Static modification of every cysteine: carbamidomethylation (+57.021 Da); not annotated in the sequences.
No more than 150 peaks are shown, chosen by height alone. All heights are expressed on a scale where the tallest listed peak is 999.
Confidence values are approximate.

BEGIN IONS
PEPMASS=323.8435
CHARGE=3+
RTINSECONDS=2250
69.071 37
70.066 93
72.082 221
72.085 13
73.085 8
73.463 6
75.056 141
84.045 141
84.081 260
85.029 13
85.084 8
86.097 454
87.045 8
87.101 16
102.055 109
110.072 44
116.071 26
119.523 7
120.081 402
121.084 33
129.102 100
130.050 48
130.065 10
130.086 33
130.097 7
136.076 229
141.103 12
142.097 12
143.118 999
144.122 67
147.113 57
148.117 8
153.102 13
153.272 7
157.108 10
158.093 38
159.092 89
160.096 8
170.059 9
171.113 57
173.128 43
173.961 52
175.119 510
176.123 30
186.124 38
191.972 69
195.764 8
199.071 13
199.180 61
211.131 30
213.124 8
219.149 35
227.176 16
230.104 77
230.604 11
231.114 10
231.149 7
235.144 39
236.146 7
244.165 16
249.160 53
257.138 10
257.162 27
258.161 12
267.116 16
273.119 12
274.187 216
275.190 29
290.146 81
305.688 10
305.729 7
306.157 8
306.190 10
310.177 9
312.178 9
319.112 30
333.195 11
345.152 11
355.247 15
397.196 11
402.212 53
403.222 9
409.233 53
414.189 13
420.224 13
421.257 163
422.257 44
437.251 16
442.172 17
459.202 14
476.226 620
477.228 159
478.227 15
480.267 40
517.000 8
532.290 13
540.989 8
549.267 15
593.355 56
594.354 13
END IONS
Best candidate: KFGSEFVR - 0.99
PTMs: none
Source protein: Large ribosomal subunit protein bL27 (rpmA, P56050)
Neutral mass: 968.509 Da
Order not shown by the fragments: K1-G3
Peak assignments:
175.119	y1+
120.081	imm. F
84.081	imm. K-NH3
72.082	imm. V
274.187	y2+
421.257	y3+
84.045	imm. E-H2O
102.055	imm. E
402.212	b4-H2O+
422.257	y3+ M+1
158.093	y1-NH3+
121.084	imm. F M+1
176.123	y1+ M+1
211.131	y3++
275.190	y2+ M+1
257.162	y2-NH3+
549.267	b5+
420.224	b4+
532.290	y4-H2O+
258.161	b2-H2O+
333.195	b3+
157.108	y1-H2O+
85.084	imm. K-NH3 M+1
73.085	imm. V M+1

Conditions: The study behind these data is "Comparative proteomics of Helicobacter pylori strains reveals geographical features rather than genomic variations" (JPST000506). The protease used was trypsin.